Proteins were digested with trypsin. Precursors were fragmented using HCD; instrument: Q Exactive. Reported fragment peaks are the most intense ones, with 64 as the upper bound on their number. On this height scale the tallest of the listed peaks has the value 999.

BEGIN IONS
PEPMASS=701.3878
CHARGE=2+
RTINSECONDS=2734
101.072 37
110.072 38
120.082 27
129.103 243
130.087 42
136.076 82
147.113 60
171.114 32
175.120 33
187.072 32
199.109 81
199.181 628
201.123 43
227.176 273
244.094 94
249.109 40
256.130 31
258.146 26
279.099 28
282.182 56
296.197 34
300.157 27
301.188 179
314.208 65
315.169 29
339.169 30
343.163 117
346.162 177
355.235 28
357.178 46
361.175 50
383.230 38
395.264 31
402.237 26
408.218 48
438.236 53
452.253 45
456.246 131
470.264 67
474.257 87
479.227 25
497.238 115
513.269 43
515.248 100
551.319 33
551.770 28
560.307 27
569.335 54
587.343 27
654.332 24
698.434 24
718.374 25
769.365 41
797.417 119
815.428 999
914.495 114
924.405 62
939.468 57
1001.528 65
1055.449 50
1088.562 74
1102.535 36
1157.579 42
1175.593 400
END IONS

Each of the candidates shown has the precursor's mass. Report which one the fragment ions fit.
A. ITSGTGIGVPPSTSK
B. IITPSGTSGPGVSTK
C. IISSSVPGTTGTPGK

C, peptide IISSSVPGTTGTPGK. Matched fragment ions of the b and y series: 1 for A, 4 for B and 14 for C.

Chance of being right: 99%
Assigned peaks:
m/z 129.103: y1-H2O
m/z 130.087: y1-NH3
m/z 147.113: y1
m/z 171.114: int. TP-CO
m/z 199.109: int. TP
m/z 199.181: a2
m/z 201.123: int. IS
m/z 227.176: b2
m/z 256.130: int. PGT
m/z 296.197: b3-H2O
m/z 301.188: y3
m/z 314.208: b3
m/z 357.178: int. PGTT
m/z 361.175: int. SSSV
m/z 383.230: b4-H2O
m/z 402.237: y4
m/z 408.218: y9++
m/z 470.264: b5-H2O
m/z 515.248: int. PGTTGT
m/z 560.307: y6
m/z 569.335: b6-H2O
m/z 587.343: b6
m/z 718.374: y8
m/z 797.417: y9-H2O
m/z 815.428: y9
m/z 914.495: y10
m/z 1001.528: y11
m/z 1088.562: y12
m/z 1157.579: y13-H2O
m/z 1175.593: y13